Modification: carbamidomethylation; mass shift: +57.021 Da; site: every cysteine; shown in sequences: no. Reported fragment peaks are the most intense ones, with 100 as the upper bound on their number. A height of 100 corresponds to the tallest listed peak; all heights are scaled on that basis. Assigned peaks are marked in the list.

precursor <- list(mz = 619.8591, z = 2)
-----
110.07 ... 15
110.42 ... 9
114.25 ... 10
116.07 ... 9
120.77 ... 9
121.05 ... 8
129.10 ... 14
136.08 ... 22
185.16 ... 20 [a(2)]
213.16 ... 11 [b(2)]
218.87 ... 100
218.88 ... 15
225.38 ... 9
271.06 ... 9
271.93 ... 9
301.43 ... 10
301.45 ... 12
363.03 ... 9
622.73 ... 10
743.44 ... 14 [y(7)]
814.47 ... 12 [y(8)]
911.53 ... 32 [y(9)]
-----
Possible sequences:
1. IVDPATGLTVPR [fairly confident]
Mods: none
Monoisotopic mass: 1237.7030 Da
Neutral mass: 1237.704 Da
Order not fixed by the main ion series: I1-V2, T6-R12

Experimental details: Proteolysis was carried out with trypsin. The instrument in this experiment was Q Exactive; ions were fragmented by HCD.